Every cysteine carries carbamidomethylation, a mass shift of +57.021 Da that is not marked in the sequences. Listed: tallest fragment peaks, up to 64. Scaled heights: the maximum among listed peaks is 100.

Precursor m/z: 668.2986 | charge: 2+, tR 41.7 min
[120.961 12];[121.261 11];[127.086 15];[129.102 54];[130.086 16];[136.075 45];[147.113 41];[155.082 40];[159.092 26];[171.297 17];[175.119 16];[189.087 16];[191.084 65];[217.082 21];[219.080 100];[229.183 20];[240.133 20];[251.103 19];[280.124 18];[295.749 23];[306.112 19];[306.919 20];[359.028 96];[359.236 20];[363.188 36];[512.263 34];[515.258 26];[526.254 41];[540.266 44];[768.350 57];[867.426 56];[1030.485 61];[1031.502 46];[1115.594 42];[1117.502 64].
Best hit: M[Oxidation]ASYVNQYSEK
How sure: 99%
Molecular formula: C57H86N14O21S | Precursor mass error: +1.0 ppm | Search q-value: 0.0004 | Neutral mass: 1334.583 Da
Assignments:
m/z 129.10: y1-H2O
m/z 130.09: y1-NH3
m/z 136.08: imm. Y
m/z 147.11: y1
m/z 155.08: b2-CH4SO
m/z 189.09: SE-CO internal
m/z 191.08: a2
m/z 217.08: SE internal
m/z 219.08: b2
m/z 251.10: SY internal
m/z 306.11: b3
m/z 363.19: y3
m/z 526.25: y4
m/z 768.35: y6
m/z 867.43: y7
m/z 1030.49: y8
m/z 1117.50: y9

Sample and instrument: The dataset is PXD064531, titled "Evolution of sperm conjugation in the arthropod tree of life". Sample details: organism: Cuerna striata; material: spermatostyles (pooled from several males); extract: SDS-PAGE gel slice, in-gel tryptic digest; fraction: gel slice 3. The proteins were cleaved with trypsin. Instrument | Orbitrap Fusion Lumos.